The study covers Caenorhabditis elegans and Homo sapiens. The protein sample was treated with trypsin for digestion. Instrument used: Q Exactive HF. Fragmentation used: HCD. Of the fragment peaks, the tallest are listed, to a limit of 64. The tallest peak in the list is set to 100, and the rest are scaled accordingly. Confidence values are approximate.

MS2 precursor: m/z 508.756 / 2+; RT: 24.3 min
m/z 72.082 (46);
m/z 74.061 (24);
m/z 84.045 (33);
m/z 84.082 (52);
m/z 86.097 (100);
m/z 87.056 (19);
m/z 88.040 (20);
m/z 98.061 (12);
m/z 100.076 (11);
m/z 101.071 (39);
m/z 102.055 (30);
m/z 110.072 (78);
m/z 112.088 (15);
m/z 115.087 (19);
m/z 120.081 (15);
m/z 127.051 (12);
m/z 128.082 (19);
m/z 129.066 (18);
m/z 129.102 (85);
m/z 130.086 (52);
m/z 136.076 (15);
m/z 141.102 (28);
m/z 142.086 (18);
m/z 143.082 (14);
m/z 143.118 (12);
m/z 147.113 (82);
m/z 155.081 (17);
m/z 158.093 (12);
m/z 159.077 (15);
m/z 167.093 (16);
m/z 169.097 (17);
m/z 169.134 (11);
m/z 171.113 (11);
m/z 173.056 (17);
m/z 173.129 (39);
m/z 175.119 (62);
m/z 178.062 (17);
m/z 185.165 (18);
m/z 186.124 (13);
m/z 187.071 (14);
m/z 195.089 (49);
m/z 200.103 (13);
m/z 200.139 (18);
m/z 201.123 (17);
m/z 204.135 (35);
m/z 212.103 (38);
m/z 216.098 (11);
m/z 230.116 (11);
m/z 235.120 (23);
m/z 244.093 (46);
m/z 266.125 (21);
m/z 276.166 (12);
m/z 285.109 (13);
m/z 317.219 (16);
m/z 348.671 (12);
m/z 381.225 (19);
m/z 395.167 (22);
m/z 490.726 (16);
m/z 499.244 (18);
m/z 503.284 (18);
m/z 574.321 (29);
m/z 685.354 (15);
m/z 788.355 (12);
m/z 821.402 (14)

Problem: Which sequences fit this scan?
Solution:
#1 GDAAQAGELGK	confident, 99%

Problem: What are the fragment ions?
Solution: 147.113 = y1; 204.135 = y2; 317.219 = y3; 503.284 = y5; 574.321 = y6; 173.056 = b2; 244.093 = b3; 129.102 = y1-18; 130.086 = y1-17; 186.124 = y2-18; 685.354 = y7-17; 216.098 = a3; 84.045 = immonium E-18; 84.082 = immonium K-17; 86.097 = immonium L/I; 88.040 = immonium D; 101.071 = immonium Q; 102.055 = immonium E

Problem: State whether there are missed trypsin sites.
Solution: None were missed.